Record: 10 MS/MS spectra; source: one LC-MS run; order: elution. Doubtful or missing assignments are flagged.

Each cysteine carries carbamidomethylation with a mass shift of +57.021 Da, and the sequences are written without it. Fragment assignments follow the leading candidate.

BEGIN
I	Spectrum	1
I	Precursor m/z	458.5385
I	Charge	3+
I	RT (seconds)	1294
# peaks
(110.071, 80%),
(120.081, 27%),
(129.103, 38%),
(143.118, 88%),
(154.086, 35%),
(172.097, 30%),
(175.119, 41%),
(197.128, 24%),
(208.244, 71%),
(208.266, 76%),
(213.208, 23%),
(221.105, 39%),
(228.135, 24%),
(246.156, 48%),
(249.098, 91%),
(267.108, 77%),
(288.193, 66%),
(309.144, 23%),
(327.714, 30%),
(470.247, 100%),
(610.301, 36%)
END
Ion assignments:
imm(H) 110.071
imm(F) 120.081
y(1) 175.119
b(2)-18 249.098
b(2) 267.108
y(5)^2 309.144
y(4) 470.247
Top hit: EHFGGTAGM(+15.99)GHTR (confidence 90%)

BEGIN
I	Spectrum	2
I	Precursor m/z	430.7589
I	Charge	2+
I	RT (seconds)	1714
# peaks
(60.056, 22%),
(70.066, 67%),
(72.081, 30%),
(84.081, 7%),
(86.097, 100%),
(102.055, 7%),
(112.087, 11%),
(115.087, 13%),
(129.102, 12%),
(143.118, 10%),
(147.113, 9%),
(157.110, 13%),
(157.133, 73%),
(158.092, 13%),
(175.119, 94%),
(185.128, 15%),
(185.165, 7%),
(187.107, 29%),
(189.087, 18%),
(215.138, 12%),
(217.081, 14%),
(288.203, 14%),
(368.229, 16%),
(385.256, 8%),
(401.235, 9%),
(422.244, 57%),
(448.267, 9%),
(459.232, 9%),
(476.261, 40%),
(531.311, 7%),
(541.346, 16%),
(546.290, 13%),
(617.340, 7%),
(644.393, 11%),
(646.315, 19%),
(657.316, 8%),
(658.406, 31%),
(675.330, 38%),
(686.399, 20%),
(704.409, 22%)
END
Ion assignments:
imm(P) 70.066
imm(V) 72.081
imm(L/I) 86.097
imm(R-17) 112.087
y(1)-18 157.110
y(1)-17 158.092
y(1) 175.119
y(2) 288.203
y(3)-17 368.229
y(3) 385.256
prec-17^2 422.244
a(4) 448.267
b(4)-17 459.232
b(4) 476.261
y(5) 541.346
a(6) 658.406
b(6) 686.399
y(6) 704.409
Top hit: RYGVPIR (confidence 99%)

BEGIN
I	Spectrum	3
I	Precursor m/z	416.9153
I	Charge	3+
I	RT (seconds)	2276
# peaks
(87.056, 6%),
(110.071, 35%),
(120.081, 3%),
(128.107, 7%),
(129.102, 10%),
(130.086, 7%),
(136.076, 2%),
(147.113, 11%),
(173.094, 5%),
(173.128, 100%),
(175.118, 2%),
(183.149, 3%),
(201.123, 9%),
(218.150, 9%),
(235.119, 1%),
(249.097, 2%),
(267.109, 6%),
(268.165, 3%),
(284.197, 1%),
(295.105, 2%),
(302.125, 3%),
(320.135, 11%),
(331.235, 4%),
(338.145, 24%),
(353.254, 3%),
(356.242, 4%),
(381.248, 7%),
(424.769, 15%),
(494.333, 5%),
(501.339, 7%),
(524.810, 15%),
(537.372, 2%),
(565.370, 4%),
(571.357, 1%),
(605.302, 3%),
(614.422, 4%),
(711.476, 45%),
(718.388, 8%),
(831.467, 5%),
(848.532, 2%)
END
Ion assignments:
imm(H) 110.071
y(1)-18 129.102
y(1)-17 130.086
y(1) 147.113
a(2) 173.128
b(2) 201.123
y(2) 218.150
HP internal 235.119
EH-18 internal 249.097
EH internal 267.109
PIG internal 268.165
IGL internal 284.197
AEH-18 internal 320.135
y(3) 331.235
AEH internal 338.145
y(7)^2 356.242
PIGL internal 381.248
y(8)^2 424.769
PIGLL internal 494.333
y(5) 501.339
y(10)^2 524.810
PIGLLA internal 565.370
y(6) 614.422
y(7) 711.476
y(8) 848.532
Top hit: SIAEHPIGLLAK (confidence 99%)

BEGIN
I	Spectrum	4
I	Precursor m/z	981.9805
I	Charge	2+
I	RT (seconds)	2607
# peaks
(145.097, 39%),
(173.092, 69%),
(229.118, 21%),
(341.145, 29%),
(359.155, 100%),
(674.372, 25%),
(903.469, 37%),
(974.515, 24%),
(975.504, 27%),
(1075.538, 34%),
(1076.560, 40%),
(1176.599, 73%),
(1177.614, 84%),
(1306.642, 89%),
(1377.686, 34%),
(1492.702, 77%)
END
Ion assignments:
a(2) 145.097
b(2) 173.092
DL internal 229.118
b(4)-18 341.145
b(4) 359.155
y(6) 674.372
y(8) 903.469
y(9) 974.515
y(11) 1176.599
Top hit: TAADLDAETTATQDLDLAK (confidence 90%)

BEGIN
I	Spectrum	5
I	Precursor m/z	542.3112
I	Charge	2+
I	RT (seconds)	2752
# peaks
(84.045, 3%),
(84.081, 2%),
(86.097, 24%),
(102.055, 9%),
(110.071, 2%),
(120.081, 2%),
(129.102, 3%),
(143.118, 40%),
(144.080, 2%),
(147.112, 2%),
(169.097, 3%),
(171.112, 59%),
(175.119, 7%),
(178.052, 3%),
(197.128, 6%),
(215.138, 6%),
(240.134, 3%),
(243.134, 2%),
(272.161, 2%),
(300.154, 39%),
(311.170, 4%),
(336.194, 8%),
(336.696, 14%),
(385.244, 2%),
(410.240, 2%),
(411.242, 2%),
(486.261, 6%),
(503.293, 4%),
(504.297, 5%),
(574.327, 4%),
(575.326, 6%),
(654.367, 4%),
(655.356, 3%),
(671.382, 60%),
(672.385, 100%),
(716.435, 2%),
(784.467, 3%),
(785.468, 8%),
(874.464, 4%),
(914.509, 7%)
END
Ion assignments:
imm(E-18) 84.045
imm(L/I) 86.097
imm(E) 102.055
a(2) 143.118
PA internal 169.097
b(2) 171.112
y(1) 175.119
LE-28 internal 215.138
PAA internal 240.134
LE internal 243.134
a(3) 272.161
b(3) 300.154
PAAA internal 311.170
y(7)^2 336.194
PAAAV internal 410.240
y(5)-17 486.261
y(5) 503.293
y(6) 574.327
y(7) 671.382
y(8) 784.467
Top hit: GLEIPAAAVSR (confidence 99%)

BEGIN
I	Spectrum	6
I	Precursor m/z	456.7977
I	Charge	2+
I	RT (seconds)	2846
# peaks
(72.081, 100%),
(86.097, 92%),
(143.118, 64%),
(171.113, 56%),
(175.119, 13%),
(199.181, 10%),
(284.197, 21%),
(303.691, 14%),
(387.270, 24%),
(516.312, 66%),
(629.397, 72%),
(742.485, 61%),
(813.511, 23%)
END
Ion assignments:
imm(V) 72.081
imm(L/I) 86.097
a(2) 143.118
b(2) 171.113
y(1) 175.119
b(3) 284.197
y(3) 387.270
y(4) 516.312
y(5) 629.397
y(6) 742.485
y(7) 813.511
Top hit: VALLELVR (confidence 99%)

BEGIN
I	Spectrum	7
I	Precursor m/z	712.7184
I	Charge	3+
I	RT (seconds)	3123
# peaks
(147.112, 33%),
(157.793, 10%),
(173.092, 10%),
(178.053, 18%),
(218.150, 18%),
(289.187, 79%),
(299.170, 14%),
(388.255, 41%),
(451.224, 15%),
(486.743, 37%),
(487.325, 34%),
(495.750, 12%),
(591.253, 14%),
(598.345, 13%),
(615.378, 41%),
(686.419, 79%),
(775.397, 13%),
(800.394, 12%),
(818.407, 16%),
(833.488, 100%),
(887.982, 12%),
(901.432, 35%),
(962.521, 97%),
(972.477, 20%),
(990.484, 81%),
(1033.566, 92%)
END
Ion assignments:
y(1) 147.112
AT internal 173.092
y(2) 218.150
y(3) 289.187
AQV internal 299.170
y(4) 388.255
b(9)-18^2 451.224
b(10)-18^2 486.743
y(5) 487.325
b(10)^2 495.750
y(6) 615.378
y(7) 686.419
b(8)-18 800.394
b(8) 818.407
y(8) 833.488
y(9) 962.521
b(10)-18 972.477
b(10) 990.484
y(10) 1033.566
Top hit: VKDM(+15.99)VTGATALAEFAQVVAAK (confidence 99%)

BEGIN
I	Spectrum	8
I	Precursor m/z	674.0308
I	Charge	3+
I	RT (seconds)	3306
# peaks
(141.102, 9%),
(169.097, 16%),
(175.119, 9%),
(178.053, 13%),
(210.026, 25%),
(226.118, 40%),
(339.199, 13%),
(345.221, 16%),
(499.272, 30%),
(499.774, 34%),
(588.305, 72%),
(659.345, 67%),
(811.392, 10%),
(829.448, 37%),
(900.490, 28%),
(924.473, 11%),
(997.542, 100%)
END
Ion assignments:
PA-28 internal 141.102
PA internal 169.097
y(1) 175.119
PAG internal 226.118
PAGL internal 339.199
y(3) 345.221
y(11)^2 499.272
y(11)^2 iso1 499.774
y(6) 588.305
y(7) 659.345
b(8) 811.392
y(9) 829.448
y(10) 900.490
b(9) 924.473
y(11) 997.542
Top hit: YSALTAFGLVPAGLAGADVAR (confidence 90%)

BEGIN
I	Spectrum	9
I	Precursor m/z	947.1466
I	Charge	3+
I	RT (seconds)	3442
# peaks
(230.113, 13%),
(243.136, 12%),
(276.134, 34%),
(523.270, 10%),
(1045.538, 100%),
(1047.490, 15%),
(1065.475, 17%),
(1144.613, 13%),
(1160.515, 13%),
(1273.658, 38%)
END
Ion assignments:
b(2) 230.113
IE internal 243.136
FQ internal 276.134
y(9)^2 523.270
y(9) 1045.538
b(9) 1065.475
y(10) 1144.613
y(11) 1273.658
Top hit: TQTLDVEDYIFQIEVPTEEVTEIK (confidence 60%)

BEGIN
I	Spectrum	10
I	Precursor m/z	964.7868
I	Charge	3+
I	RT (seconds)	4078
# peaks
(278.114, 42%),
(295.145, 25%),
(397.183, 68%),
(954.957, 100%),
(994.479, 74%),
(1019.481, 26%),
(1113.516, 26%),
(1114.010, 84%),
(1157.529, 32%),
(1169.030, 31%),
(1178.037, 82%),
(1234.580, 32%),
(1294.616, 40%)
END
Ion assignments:
b(3) 278.114
y(17)^2 954.957
y(9) 994.479
y(18)^2 1019.481
y(20)^2 1113.516
y(21)-18^2 1169.030
y(21)^2 1178.037
y(22)^2 1234.580
y(11) 1294.616
Top hit: GYGFIESTEGPDVFVHYSAIQSEGFR (confidence 90%)

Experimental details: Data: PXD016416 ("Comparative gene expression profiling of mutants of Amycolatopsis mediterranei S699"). Sample from Amycolatopsis mediterranei S699. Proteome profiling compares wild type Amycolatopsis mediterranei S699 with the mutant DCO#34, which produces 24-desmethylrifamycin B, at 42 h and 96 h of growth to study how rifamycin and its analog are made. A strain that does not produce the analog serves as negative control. Recorded for this sample: material: cells. Proteins were digested with trypsin. The instrument was Q Exactive.